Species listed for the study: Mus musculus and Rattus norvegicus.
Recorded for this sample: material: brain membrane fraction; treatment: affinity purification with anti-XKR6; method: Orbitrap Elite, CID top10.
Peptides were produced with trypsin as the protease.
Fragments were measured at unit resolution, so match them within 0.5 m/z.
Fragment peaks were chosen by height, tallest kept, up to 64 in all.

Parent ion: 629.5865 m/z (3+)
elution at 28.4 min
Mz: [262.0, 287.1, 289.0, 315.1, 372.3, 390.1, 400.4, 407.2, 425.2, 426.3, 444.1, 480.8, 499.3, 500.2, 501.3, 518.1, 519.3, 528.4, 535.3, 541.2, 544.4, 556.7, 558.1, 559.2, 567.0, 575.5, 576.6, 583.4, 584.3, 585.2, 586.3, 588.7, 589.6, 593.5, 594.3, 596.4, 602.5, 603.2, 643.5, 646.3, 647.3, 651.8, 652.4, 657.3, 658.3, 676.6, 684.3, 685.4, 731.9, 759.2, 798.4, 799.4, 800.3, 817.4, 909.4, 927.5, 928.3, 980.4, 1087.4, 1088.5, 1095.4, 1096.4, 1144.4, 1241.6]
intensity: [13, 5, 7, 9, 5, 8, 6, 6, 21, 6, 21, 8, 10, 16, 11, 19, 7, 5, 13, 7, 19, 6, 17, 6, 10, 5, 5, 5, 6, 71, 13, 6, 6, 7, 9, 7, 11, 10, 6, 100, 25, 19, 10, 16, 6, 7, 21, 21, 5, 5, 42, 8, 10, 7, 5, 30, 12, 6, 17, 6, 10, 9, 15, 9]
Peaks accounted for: 262.0: y2 | 425.2: y3 | 585.2: y4 | 684.3: y5 | 798.4: y6 | 927.5: y7 | 1087.4: y8 | 544.4: y8++ | 1144.4: y9 | 1241.6: y10 | 685.4: y11++ | 289.0: b2 | 390.1: b3 | 518.1: b4 | 646.3: b5 | 800.3: b7 | 480.8: b8++ | 602.5: b10++ | 651.8: b11++ | 731.9: b12++ | 407.2: y3-H2O | 909.4: y7-H2O | 535.3: y8-H2O++ | 500.2: b4-H2O | 426.3: y3 13C | 519.3: b4 13C | 586.3: y4 13C | 647.3: b5 13C | 799.4: y6 13C | 928.3: y7 13C | 1088.5: y8 13C
Leading candidate: C[Propionamide]NTQQPGC[Carbamidomethyl]ENVC[Carbamidomethyl]YDK
Confidence in the match: 75%
Neutral mass: 1885.738 Da